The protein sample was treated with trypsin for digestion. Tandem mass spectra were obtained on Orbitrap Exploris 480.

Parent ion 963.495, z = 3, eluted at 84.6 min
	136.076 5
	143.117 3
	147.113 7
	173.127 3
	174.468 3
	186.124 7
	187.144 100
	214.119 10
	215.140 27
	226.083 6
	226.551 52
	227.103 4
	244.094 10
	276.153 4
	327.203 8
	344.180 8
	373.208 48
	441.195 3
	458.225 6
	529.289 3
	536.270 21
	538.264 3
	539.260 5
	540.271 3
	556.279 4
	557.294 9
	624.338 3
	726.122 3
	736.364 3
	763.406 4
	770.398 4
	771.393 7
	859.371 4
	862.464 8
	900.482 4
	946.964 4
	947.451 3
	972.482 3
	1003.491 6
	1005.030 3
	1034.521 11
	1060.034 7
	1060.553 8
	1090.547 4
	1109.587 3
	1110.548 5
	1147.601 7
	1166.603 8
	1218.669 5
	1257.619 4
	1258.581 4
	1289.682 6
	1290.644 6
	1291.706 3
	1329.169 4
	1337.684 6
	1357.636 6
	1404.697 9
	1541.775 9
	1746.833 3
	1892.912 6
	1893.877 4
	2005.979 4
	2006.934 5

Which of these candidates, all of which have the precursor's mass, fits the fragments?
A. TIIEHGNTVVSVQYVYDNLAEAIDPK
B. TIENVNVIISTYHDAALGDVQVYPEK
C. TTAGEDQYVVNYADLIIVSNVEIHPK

B (TIENVNVIISTYHDAALGDVQVYPEK). b and y ion matches: 5 for A, 25 for B and 1 for C.

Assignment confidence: almost certain
Fragment matches: imm Y = 136.076; y1 = 147.113; internal NV-CO = 186.124; a2 = 187.144; internal NV = 214.119; b2 = 215.140; internal EN-H2O = 226.083; internal PE = 227.103; internal EN = 244.094; y2 = 276.153; internal NVI = 327.203; b3 = 344.180; y3 = 373.208; b4-NH3 = 441.195; b4 = 458.225; y4 = 536.270; b5-NH3 = 540.271; b5 = 557.294; y6 = 763.406; b7 = 770.398; y14++ = 771.393; y7 = 862.464; y17++ = 946.964; y18++ = 1003.491; y9 = 1034.521; y19++ = 1060.034; y20++ = 1109.587; y10 = 1147.601; y21++ = 1166.603; y12 = 1289.682; y24-NH3++ = 1329.169; y24++ = 1337.684; y13 = 1404.697; y14 = 1541.775; y17 = 1892.912; y18 = 2005.979